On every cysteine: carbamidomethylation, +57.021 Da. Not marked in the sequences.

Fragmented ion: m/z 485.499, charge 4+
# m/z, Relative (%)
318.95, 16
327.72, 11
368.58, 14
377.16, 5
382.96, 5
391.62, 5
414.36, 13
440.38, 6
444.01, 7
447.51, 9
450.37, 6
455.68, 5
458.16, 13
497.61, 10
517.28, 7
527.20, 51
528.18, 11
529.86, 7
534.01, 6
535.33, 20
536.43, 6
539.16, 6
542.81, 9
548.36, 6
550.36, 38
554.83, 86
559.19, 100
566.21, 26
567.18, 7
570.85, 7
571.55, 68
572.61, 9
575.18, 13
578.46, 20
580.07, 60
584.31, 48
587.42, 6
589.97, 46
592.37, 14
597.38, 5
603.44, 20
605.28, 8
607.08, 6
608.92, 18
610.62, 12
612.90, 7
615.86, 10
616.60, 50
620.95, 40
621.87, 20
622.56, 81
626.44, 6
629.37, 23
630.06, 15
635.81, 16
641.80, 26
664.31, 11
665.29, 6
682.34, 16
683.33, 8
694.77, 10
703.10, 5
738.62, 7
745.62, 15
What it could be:
1. DGYKAFVSNLKEHIFNG (99%)
Mods: none; Explained intensity: 21%; Cleavages seen: 9 of 16; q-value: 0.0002; From protein: Probable anthranilate synthase component 1 (trp3, O94582); Residues: 213-229; Species: Schizosaccharomyces pombe; Measured neutral mass: 1937.967 Da; Order taken from the database: D1-G2, Y3-K4, S8-L10, K11-E12, I14-F15, N16-G17
Assigned peaks: y4 = 450.37 | b5-18 = 517.28 | b10^2 = 548.36 | y10^2 = 580.07 | b15^3 = 584.31 | y5 = 587.42 | y15^3 = 589.97 | y11^2 = 629.37 | b6-18 = 664.31 | b6 = 682.34 | b6+i = 683.33 | y12^2 = 703.10 | y13^2 = 738.62 | b13^2 = 745.62

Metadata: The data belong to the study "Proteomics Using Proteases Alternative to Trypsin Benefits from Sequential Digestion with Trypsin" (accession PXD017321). The sample originates from Schizosaccharomyces pombe OY26. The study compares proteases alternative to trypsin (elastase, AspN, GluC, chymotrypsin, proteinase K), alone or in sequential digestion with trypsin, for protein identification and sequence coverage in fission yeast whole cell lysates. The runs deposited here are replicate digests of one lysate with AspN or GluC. Sample details: strain: oy26; material: whole cell lysate; extract: in-gel digest with AspN. Digestion of the proteins employed Asp-N. Acquisition details: instrument LTQ Orbitrap Elite, fragmentation CID. Fragment m/z values are accurate only to about 0.5.